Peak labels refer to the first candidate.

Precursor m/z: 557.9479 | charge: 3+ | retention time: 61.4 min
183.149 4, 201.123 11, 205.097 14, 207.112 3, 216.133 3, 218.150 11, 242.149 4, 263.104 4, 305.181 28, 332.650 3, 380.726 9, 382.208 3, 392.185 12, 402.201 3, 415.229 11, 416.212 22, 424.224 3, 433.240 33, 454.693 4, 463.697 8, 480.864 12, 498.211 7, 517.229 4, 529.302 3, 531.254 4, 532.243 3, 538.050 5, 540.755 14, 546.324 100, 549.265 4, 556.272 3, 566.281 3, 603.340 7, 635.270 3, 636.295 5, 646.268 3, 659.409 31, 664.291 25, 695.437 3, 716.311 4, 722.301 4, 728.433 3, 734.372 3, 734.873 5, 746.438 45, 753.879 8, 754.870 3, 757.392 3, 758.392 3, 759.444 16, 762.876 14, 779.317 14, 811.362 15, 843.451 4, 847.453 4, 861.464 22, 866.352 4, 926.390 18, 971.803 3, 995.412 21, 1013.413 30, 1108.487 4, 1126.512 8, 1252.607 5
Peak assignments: 201.123: y2-NH3+, 205.097: b2+, 216.133: internal SK, 218.150: y2+, 242.149: internal LQ, 263.104: internal DF, 305.181: y3+, 332.650: b6++, 402.201: internal GSKE, 415.229: y4-H2O+, 416.212: y4-NH3+, 433.240: y4+, 454.693: b8-H2O++, 463.697: b8++, 498.211: b9-H2O++, 529.302: y5-NH3+, 531.254: b5-H2O+, 532.243: b5-NH3+, 546.324: y5+, 549.265: b5+, 636.295: a6+, 659.409: y6+, 664.291: b6+, 728.433: y7-H2O+, 734.372: y13++, 734.873: y13++ 13C, 746.438: y7+, 753.879: y14-H2O++, 762.876: y14++, 811.362: b7+, 843.451: y8-H2O+, 861.464: y8+, 926.390: b8+, 995.412: b9-H2O+, 1013.413: b9+, 1108.487: b10-H2O+, 1126.512: b10+, 1252.607: y11+
Candidate: FGSKEDFDSLLQSAK - near certain
Elemental formula: C74H114N18O26
Calculated mass: 1670.8152 Da
Precursor error: +4.0 ppm
From protein: Amino acid transporter heavy chain SLC3A2 (SLC3A2, P08195)
Organism: Homo sapiens
Measured neutral mass: 1670.822 Da
Order taken from the database: S3-K4, A14-K15

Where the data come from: This sample is of Homo sapiens origin. Conditions of this sample: material: exosomes (extracellular vesicles) from AML blasts; clinical group: acute myeloid leukemia; method: LC-MS/MS, Q Exactive. The peptide ions were fragmented by HCD.